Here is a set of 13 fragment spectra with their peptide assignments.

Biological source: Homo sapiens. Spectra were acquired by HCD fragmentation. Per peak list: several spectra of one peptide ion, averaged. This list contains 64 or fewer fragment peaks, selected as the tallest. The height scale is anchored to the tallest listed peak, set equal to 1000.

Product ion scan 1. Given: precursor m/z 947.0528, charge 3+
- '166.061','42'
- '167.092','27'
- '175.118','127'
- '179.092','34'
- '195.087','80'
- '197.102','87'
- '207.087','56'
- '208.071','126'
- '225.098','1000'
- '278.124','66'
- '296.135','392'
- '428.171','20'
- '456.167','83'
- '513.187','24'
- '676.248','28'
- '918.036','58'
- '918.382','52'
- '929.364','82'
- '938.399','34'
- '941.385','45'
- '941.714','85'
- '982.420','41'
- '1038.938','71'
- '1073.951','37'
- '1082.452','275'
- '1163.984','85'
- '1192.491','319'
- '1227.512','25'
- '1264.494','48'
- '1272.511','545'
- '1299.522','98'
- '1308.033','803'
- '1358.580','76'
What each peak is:
ion	m/z
y1	175.12
y12	1358.58
y17²⁺	938.40
y19²⁺	1038.94
y20²⁺	1082.45
y21²⁺	1163.98
y22²⁺	1192.49
y23²⁺	1272.51
y24²⁺	1308.03
y25³⁺	918.04
b2	225.10
b3	296.14
b4	456.17
b5	513.19
b6	676.25
b24²⁺	1264.49
y24-NH3²⁺	1299.52
b2-H2O	207.09
b3-H2O	278.12
a2	197.10
a4	428.17
prec-NH3³⁺	941.39
y25³⁺ 13C	918.38
prec-NH3³⁺ 13C	941.71
Best candidate: SHAC(+57.02)GYSNSSGC(+57.02)GRPQNASSSC(+57.02)QSHR (highly likely)

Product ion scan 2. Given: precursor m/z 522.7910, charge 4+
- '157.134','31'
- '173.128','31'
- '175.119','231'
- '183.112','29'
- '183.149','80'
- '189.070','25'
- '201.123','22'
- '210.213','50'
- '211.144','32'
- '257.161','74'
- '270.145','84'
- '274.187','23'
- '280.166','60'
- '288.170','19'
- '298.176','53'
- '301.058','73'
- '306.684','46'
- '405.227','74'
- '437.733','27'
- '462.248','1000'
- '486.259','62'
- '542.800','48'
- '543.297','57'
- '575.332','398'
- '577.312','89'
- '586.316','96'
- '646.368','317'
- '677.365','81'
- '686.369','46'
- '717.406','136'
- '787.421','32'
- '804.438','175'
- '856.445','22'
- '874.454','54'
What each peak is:
ion	m/z
y1	175.12
y2	274.19
y3	405.23
y4	462.25
y5	575.33
y5²⁺	288.17
y6	646.37
y7	717.41
y8	804.44
b6	787.42
b7	874.45
b7²⁺	437.73
b8²⁺	486.26
b9²⁺	542.80
b10²⁺	586.32
b12²⁺	686.37
y2-NH3	257.16
b7-H2O	856.45
b10-H2O²⁺	577.31
b12-H2O²⁺	677.37
internal LS-CO	173.13
internal LS-H2O	183.11
internal PL-CO	183.15
internal GM	189.07
internal LS	201.12
internal PL	211.14
internal SPL-H2O	280.17
internal SPL	298.18
b9²⁺ 13C	543.30
Best candidate: HKNIFFSPLSLSAALGMVR (almost certain)

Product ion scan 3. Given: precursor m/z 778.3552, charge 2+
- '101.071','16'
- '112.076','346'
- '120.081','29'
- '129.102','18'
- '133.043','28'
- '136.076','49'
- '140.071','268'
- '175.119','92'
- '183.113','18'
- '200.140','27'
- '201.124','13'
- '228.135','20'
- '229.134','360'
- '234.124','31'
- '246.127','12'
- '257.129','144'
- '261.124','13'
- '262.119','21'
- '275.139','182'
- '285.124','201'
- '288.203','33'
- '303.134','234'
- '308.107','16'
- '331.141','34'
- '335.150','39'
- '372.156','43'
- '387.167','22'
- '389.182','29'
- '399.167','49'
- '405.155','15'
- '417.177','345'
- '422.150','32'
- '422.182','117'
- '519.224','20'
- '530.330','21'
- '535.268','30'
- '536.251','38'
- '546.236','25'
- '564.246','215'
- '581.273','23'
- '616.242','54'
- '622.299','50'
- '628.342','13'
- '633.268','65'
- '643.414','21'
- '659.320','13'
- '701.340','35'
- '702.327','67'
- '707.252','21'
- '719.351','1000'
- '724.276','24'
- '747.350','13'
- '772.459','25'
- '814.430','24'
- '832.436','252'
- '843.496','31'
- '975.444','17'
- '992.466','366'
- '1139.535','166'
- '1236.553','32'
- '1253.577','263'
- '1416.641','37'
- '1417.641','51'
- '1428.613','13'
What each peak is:
ion	m/z
y1	175.12
y2	335.15
y3	422.18
y4	535.27
y5	622.30
y6	719.35
y7	832.44
y8	992.47
y9	1139.54
y10	1253.58
y11	1416.64
b1	140.07
b2	303.13
b3	417.18
b4	564.25
b5	724.28
y3-NH3	405.16
y6-H2O	701.34
y6-NH3	702.33
y7-H2O	814.43
y8-NH3	975.44
y10-NH3	1236.55
b2-H2O	285.12
b3-H2O	399.17
b4-H2O	546.24
b5-NH3	707.25
a1	112.08
a2	275.14
a3	389.18
a4	536.25
internal SL-H2O	183.11
internal SL	201.12
internal NF-CO	234.12
internal NF	262.12
internal FC(+57.02)	308.11
internal NFC(+57.02)	422.15
imm(F)	120.08
imm(C(cam))	133.04
imm(Y)	136.08
y11 13C	1417.64
Best candidate: (+42.01)-PYNFC(+57.02)LPSLSC(+57.02)R (almost certain)

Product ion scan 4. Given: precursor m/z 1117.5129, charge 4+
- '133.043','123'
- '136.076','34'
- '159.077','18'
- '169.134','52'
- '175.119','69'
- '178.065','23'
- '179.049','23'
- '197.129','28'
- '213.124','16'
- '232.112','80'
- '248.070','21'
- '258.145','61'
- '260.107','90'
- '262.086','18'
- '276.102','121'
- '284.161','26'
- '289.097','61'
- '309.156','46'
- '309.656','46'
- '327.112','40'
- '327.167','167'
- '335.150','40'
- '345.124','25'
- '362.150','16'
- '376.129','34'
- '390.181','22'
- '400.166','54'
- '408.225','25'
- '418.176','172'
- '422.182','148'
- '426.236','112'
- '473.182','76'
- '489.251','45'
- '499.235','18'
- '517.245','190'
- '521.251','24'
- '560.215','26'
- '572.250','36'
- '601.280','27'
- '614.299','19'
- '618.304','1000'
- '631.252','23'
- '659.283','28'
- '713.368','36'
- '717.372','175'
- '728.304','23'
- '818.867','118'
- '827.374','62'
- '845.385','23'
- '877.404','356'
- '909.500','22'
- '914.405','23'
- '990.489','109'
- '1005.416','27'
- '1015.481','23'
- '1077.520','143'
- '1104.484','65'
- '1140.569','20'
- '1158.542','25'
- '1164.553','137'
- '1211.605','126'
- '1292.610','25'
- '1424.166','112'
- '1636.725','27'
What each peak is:
ion	m/z
y1	175.12
y2	335.15
y3	422.18
y4	521.25
y5	618.30
y5²⁺	309.66
y6	717.37
y7	877.40
y8	990.49
y9	1077.52
y10	1164.55
y11	1292.61
y14	1636.73
y14²⁺	818.87
y25²⁺	1424.17
b2	159.08
b3	258.15
b4	418.18
b5	517.25
b6	614.30
b7	713.37
y5-NH3	601.28
y15-H2O²⁺	845.39
b4-H2O	400.17
b5-H2O	499.24
a4	390.18
a5	489.25
internal VP-CO	169.13
internal VP	197.13
internal VC(+57.02)-CO	232.11
internal SC(+57.02)	248.07
internal VC(+57.02)	260.11
internal PVS	284.16
internal C(+57.02)Q	289.10
internal PSC(+57.02)-H2O	327.11
internal AAPS	327.17
internal PSC(+57.02)	345.12
internal SC(+57.02)Q	376.13
internal PSC(+57.02)Q	473.18
internal PSC(+57.02)QS	560.22
internal PVSC(+57.02)Q	572.25
internal PVSC(+57.02)QS	659.28
imm(C(cam))	133.04
Best candidate: SAVC(+57.02)VPVSC(+57.02)QSSVC(+57.02)VPVSC(+57.02)RPIVC(+57.02)AAPSC(+57.02)QSSLC(+57.02)VPVSC(+57.02)R (highly likely)

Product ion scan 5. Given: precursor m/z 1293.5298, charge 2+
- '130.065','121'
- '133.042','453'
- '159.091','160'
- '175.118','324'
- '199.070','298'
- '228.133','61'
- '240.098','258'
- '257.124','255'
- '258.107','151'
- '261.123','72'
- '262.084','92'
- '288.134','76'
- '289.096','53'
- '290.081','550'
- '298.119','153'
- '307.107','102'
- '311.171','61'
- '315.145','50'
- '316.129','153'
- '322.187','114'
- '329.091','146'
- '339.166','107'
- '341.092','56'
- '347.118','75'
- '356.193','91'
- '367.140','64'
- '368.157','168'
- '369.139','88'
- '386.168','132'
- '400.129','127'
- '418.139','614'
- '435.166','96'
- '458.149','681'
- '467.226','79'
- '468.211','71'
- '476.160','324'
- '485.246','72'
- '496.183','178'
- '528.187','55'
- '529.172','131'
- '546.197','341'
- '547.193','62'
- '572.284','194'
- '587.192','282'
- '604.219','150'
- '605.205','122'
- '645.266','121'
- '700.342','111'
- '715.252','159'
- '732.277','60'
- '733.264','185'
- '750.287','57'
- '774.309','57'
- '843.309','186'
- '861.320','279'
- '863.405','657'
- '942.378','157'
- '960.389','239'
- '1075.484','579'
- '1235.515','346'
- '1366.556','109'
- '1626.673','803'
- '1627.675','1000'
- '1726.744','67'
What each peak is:
ion	m/z
y1	175.12
y2	322.19
y3	485.25
y4	572.28
y5	700.34
y6	863.41
y8	1075.48
y9	1235.52
y10	1366.56
y12	1626.67
b2	316.13
b3	476.16
b4	605.21
b5	733.26
b6	861.32
b7	960.39
b2-H2O	298.12
b3-H2O	458.15
b4-H2O	587.19
b5-H2O	715.25
b6-H2O	843.31
b7-H2O	942.38
a2	288.13
internal QV	228.13
internal EQ-H2O	240.10
internal QQ	257.12
internal EQ	258.11
internal PY	261.12
internal C(+57.02)E-CO	262.08
internal C(+57.02)E	290.08
internal WC(+57.02)	347.12
internal QQV	356.19
internal EQQ-H2O	368.16
internal EQQ	386.17
internal C(+57.02)EQ-H2O	400.13
internal C(+57.02)EQ	418.14
internal C(+57.02)EQQ	546.20
internal WC(+57.02)EQ	604.22
imm(C(cam))	133.04
imm(W)	159.09
internal C(+57.02)EQQ 13C	547.19
y12 13C	1627.68
Best candidate: EWC(+57.02)EQQVPYMC(+57.02)PDYQSYFR (almost certain)

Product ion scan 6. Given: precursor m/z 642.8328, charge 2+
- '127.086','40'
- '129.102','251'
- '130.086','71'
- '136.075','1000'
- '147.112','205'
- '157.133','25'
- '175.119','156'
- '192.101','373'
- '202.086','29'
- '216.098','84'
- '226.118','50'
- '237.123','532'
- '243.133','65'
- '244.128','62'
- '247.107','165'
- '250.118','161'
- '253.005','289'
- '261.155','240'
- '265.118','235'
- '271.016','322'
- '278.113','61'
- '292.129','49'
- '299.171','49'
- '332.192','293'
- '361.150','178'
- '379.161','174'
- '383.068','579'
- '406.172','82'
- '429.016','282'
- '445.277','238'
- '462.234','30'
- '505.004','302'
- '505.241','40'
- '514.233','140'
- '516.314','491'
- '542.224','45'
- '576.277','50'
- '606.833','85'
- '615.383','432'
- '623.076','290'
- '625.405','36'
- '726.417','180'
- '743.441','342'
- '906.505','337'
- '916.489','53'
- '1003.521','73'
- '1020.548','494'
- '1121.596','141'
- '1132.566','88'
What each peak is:
ion	m/z
y1	147.11
y2	261.16
y3	332.19
y4	445.28
y5	516.31
y6	615.38
y7	743.44
y8	906.51
y9	1020.55
y10	1121.60
b2	265.12
b3	379.16
b4	542.22
y1-H2O	129.10
y1-NH3	130.09
y2-NH3	244.13
y7-NH3	726.42
y9-NH3	1003.52
b2-H2O	247.11
b3-H2O	361.15
a2	237.12
a4	514.23
internal TN	216.10
internal NY-CO	250.12
internal NY	278.11
internal YQ	292.13
internal QVA	299.17
internal NYQ	406.17
internal YQVA	462.23
internal NYQV	505.24
imm(Y)	136.08
Best candidate: YTNYQVALANK (almost certain)

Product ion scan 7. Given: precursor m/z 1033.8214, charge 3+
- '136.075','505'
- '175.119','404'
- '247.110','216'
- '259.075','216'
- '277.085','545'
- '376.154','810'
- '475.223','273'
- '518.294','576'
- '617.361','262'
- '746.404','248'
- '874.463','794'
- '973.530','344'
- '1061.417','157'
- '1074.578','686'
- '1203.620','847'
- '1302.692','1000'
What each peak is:
ion	m/z
y1	175.12
y4	518.29
y5	617.36
y6	746.40
y7	874.46
y8	973.53
y9	1074.58
y10	1203.62
y11	1302.69
b2	277.09
b9	1061.42
b2-H2O	259.08
internal VM(+15.99)	247.11
internal VM(+15.99)E	376.15
internal VVM(+15.99)E	475.22
imm(Y)	136.08
Best candidate: EM(+15.99)QDQGENLYVVM(+15.99)EVVETVQEVTLER (highly likely)

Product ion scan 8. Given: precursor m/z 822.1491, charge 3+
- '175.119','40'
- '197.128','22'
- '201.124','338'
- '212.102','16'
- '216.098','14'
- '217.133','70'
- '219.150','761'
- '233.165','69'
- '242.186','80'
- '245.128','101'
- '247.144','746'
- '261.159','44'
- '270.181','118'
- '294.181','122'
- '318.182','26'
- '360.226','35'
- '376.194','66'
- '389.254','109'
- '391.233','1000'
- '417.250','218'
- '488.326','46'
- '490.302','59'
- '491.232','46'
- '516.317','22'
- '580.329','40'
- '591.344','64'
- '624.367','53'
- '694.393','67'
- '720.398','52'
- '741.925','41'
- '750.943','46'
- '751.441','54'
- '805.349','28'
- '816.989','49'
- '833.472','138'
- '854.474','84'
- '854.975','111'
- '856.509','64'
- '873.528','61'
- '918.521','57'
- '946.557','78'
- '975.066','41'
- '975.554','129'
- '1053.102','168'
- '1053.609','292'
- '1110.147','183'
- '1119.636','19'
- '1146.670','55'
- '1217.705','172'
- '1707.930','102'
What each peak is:
ion	m/z
y2	294.18
y3	391.23
y4	490.30
y5	591.34
y6	720.40
y7	833.47
y8	946.56
y10	1146.67
y11	1217.71
y13²⁺	741.93
y15	1707.93
y15²⁺	854.47
y16²⁺	918.52
y17²⁺	975.07
y19²⁺	1053.10
b2	247.14
b3	360.23
b4	417.25
b5	516.32
b11²⁺	624.37
b13-H2O²⁺	694.39
b14-H2O²⁺	750.94
b14-NH3²⁺	751.44
a2	219.15
a4	389.25
a5	488.33
internal VP	197.13
internal SI	201.12
internal PF-CO	217.13
internal FL-CO	233.17
internal LK	242.19
internal PF	245.13
internal FL	261.16
internal LGV	270.18
internal FLG	318.18
internal PQHQ	491.23
y15²⁺ 13C	854.98
y19²⁺ 13C	1053.61
Best candidate: VFLGVLKPQHQASIILETVPFK (almost certain)

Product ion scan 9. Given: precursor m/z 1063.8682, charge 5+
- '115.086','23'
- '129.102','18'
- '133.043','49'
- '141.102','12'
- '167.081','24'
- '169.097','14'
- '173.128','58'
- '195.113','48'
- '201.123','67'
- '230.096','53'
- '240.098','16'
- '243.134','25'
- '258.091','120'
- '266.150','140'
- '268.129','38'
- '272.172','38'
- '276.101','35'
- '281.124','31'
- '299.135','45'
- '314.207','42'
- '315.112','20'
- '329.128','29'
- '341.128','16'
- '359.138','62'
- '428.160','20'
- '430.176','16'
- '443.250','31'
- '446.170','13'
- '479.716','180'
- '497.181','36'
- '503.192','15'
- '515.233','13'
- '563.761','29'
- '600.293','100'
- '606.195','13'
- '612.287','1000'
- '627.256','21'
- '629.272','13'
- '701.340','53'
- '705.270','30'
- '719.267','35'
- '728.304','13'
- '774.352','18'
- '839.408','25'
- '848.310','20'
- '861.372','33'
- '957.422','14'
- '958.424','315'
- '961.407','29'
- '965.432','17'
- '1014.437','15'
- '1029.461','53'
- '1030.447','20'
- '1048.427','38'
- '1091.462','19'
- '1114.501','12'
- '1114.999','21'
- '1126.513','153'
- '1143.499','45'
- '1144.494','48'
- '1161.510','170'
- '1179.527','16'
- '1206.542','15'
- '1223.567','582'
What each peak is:
ion	m/z
y2	272.17
y5	600.29
y6	701.34
y7	861.37
y8	958.42
y8²⁺	479.72
y9	1029.46
y9²⁺	515.23
y10	1126.51
y10²⁺	563.76
y11	1223.57
y11²⁺	612.29
b2	201.12
b3	314.21
b4	443.25
b7	774.35
b9	1048.43
b10	1161.51
y11-NH3	1206.54
b10-H2O	1143.50
b10-NH3	1144.49
a2	173.13
internal PA-CO	141.10
internal PA	169.10
internal PP	195.11
internal PC(+57.02)-CO	230.10
internal LE	243.13
internal PC(+57.02)	258.09
internal PPA	266.15
internal PSN-H2O	281.12
internal PSN	299.14
internal GPC(+57.02)	315.11
internal PC(+57.02)A	329.13
internal PC(+57.02)T-H2O	341.13
internal PC(+57.02)T	359.14
internal PC(+57.02)AT	430.18
internal PC(+57.02)TS	446.17
internal DC(+57.02)NL	503.19
internal PC(+57.02)TSC(+57.02)	606.20
internal PSNPC(+57.02)A	627.26
internal PC(+57.02)TSC(+57.02)V	705.27
imm(C(cam))	133.04
y9 13C	1030.45
Best candidate: SLLESEDC(+57.02)NLPSNPC(+57.02)ATTNAC(+57.02)SKPIGPC(+57.02)LSNPC(+57.02)TSC(+57.02)VPPAPC(+57.02)TPC(+57.02)APR (highly likely)

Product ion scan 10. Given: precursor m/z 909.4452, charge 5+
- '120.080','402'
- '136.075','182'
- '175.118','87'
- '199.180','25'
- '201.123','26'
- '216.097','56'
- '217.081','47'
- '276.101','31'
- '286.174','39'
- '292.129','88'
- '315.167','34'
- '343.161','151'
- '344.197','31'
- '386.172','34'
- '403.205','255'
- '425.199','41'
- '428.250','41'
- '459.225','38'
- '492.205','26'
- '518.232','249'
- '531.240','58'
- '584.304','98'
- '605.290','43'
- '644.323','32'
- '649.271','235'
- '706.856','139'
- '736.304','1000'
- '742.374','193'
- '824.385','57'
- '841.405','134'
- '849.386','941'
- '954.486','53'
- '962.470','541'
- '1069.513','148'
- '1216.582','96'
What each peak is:
ion	m/z
y1	175.12
y3	403.21
y4	518.23
y5	649.27
y6	736.30
y7	849.39
y7²⁺	425.20
y8	962.47
b3	343.16
b5	584.30
b7	841.41
b8	954.49
b9	1069.51
b10	1216.58
b7-NH3	824.39
a2	201.12
a3	315.17
internal SQ	216.10
internal SE	217.08
internal QM(+15.99)	276.10
internal LTA	286.17
internal YQ	292.13
internal QQE	386.17
internal TNVI	428.25
internal YQAE	492.21
imm(F)	120.08
imm(Y)	136.08
Best candidate: LDNLQQEIDFLTALYQAELSQM(+15.99)QTQISETNVILSMDNNR (highly likely)

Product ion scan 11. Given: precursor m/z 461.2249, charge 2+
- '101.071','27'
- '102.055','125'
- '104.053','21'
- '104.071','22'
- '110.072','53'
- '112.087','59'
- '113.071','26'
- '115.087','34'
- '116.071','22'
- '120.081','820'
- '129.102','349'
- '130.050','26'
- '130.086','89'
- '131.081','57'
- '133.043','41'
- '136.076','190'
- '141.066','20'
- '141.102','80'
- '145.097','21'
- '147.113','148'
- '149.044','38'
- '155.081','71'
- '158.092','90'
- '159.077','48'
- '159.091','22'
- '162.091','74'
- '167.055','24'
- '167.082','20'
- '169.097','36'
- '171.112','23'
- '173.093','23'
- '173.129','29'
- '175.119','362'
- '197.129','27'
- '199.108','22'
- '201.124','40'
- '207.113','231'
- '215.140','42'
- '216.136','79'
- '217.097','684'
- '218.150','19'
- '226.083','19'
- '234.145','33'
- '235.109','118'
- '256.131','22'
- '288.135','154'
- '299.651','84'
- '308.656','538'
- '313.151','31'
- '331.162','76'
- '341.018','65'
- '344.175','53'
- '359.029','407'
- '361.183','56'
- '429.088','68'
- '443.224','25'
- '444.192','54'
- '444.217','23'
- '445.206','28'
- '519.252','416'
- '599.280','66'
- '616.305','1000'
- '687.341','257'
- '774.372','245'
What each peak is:
ion	m/z
y1	175.12
y3	361.18
y5	519.25
y6	616.31
y6²⁺	308.66
y7	687.34
y7²⁺	344.18
y8	774.37
b2	235.11
y1-NH3	158.09
y4-H2O	444.22
y4-NH3	445.21
y6-NH3	599.28
y6-H2O²⁺	299.65
b2-H2O	217.10
b3-H2O	288.14
a2	207.11
internal SA-CO	131.08
internal SA-H2O	141.07
internal AP-CO	141.10
internal PG	155.08
internal SA	159.08
internal AP	169.10
internal SAP	256.13
internal SAPG	313.15
imm(E)	102.06
imm(R-NH3)	112.09
imm(F)	120.08
Best candidate: FSAPGTGER (almost certain)

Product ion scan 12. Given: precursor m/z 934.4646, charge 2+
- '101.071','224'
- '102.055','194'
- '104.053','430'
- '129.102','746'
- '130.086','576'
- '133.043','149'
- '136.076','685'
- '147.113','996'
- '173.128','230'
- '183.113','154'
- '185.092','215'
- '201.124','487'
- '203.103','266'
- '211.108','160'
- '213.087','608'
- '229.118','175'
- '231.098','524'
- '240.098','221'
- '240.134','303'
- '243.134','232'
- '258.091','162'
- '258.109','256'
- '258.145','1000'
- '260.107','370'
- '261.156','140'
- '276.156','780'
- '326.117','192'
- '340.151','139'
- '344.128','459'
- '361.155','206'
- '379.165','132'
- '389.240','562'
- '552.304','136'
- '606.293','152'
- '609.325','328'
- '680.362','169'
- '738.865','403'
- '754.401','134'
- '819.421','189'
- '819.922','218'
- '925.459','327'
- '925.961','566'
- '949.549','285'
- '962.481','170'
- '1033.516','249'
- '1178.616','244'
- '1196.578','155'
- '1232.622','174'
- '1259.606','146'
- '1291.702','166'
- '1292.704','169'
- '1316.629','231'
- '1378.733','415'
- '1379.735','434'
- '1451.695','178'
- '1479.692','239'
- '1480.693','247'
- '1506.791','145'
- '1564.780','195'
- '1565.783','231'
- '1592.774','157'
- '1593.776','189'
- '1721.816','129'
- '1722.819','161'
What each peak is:
ion	m/z
y1	147.11
y2	276.16
y3	389.24
y4	552.30
y5	609.33
y6	680.36
y8	949.55
y10	1178.62
y11	1291.70
y12	1378.73
y13	1506.79
y14²⁺	819.42
b2	231.10
b11	1259.61
b12	1316.63
b13	1479.69
b14	1592.77
b15	1721.82
y1-H2O	129.10
y1-NH3	130.09
y2-H2O	258.15
b2-H2O	213.09
b3-H2O	344.13
a1	102.06
a2	203.10
a13	1451.70
a14	1564.78
prec-H2O²⁺	925.46
prec-NH3²⁺	925.96
internal SL-CO	173.13
internal SL-H2O	183.11
internal SL	201.12
internal LE	243.13
internal MQ	260.11
internal TMQ	361.16
imm(Q)	101.07
imm(M)	104.05
imm(Y)	136.08
y14²⁺ 13C	819.92
y11 13C	1292.70
y12 13C	1379.74
b13 13C	1480.69
a14 13C	1565.78
b14 13C	1593.78
b15 13C	1722.82
Best candidate: ETMQSLNDRLAGYLEK (almost certain)

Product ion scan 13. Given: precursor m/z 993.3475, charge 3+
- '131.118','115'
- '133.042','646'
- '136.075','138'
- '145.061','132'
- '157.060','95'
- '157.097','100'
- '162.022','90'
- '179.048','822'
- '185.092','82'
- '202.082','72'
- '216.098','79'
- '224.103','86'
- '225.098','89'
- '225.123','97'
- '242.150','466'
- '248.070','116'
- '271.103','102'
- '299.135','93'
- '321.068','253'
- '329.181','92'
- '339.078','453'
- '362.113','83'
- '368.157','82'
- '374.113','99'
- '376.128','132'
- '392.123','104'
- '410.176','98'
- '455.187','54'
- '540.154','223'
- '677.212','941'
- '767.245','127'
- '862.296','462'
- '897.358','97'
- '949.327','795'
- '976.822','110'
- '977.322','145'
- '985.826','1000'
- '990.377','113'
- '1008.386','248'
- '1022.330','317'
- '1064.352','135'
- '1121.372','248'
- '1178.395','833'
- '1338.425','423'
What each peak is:
ion	m/z
y1	179.05
y2	339.08
y5	540.15
y6	677.21
y8	862.30
y9	949.33
y10	1064.35
y11	1121.37
y12	1178.40
y13	1338.43
y20²⁺	985.83
b2	242.15
b3	329.18
b9	1008.39
y2-H2O	321.07
y20-H2O²⁺	976.82
y20-NH3²⁺	977.32
b2-NH3	225.12
b9-H2O	990.38
internal SG	145.06
internal PS-CO	157.10
internal PS	185.09
internal SGG	202.08
internal QS	216.10
internal HS	225.10
internal C(+57.02)S	248.07
internal PSGG	299.14
internal SGGC(+57.02)	362.11
internal C(+57.02)SQ	376.13
internal SSGC(+57.02)	392.12
internal SGQH	410.18
imm(C(cam))	133.04
Best candidate: LQSSGC(+57.02)C(+57.02)SQPSGGSSC(+57.02)C(+57.02)GGDSGQHSGGC(+57.02)C(+57.02) (highly likely)